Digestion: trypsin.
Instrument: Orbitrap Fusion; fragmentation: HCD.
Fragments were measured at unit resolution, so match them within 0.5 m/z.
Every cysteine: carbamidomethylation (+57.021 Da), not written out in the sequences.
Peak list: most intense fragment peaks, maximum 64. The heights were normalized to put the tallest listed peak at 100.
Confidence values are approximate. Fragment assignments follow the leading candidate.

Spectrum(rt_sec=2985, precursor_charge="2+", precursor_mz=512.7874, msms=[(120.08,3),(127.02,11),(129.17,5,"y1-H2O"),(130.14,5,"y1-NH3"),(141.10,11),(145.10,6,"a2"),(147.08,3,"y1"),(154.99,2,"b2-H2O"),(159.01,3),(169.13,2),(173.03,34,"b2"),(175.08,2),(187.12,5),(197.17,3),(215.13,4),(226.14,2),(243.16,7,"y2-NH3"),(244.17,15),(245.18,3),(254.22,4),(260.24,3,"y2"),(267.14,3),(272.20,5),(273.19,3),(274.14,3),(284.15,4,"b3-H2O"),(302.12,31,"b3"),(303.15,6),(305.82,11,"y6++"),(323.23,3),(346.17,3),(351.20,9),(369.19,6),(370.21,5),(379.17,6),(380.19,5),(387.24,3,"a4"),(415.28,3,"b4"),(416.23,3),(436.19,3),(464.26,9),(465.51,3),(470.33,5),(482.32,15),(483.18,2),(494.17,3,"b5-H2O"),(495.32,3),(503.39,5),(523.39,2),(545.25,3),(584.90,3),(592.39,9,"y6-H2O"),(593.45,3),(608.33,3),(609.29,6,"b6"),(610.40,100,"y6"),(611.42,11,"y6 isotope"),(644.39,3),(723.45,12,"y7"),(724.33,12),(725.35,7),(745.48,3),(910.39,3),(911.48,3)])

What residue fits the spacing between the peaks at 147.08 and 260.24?
The gap equals 113.16 and corresponds to leucine or isoleucine (L/I), which has a residue mass of 113.08.

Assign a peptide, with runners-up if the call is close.
GDELPPGVLK - secure

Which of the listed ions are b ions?
b2, b3, b4 and b6.

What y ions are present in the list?
y1, y2, y6 and y7.

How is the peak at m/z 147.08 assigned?
At m/z 147.08 the ion is y1, which denotes the last residue (K), charge 1+.

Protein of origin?
DNA-directed RNA polymerase subunit beta (rpoB, A0ABU5LLR7, Sphingomonas sanguinis), residues 1070 to 1079; it is shared, with other genes numbering 1.